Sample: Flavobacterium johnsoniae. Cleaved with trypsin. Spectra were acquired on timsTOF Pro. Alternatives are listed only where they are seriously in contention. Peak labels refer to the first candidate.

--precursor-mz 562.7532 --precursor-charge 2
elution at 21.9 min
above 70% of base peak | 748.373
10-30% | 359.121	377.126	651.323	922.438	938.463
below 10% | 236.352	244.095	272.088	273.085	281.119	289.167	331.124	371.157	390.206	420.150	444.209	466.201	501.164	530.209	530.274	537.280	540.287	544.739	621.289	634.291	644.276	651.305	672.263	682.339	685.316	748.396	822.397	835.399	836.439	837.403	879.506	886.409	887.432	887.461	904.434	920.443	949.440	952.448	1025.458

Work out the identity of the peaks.
272.088 is b3-18, 289.167 is y2, 359.121 is b4-18, 377.126 is b4, 390.206 is y3, 537.280 is y4, 634.291 is y5-17, 651.323 is y5, 748.373 is y6, 835.399 is y7, 904.434 is y8-18, 922.438 is y8

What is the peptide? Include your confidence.
DSSSPNFTNR, 99%

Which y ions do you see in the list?
y2, y3, y4, y5, y6, y7 and y8.

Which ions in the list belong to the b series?
b4.